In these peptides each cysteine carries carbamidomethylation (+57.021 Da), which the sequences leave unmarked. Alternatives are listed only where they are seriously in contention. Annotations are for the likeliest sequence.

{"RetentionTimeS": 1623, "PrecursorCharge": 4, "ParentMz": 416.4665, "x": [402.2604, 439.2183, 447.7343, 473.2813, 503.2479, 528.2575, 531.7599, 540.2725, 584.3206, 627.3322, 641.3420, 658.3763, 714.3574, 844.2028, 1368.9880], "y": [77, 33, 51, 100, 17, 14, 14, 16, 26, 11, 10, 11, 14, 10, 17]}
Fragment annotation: y4 (473.2813), y6 +GQ (658.3763), b4 (528.2575), b5 +V (627.3322), b6 +S (714.3574), b7^2 +Y (439.2183), b8^2 +Q (503.2479), b9^2 +G (531.7599), y5-NH3 (584.3206), y6-NH3 (641.3420)
Match: DKFHVSYQGQALNR
Certainty: secure, 99%
Mods: none; Molecular formula: C73H111N23O22; Calculated monoisotopic mass: 1661.8274 Da; Mass error: +5.7 ppm; Share of listed intensity explained: 59%; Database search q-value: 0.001; Observed mass: 1661.837 Da; Stretches of unproven order: D1-H4, A11-R14

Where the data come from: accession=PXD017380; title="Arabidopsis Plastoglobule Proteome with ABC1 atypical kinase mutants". Organism of origin: Arabidopsis thaliana. Sample conditions: strain: Col-0; time: 2.5 weeks growth; medium: soil, 16 hour photoperiod. Protease for the digest: trypsin. The instrument was Q Exactive.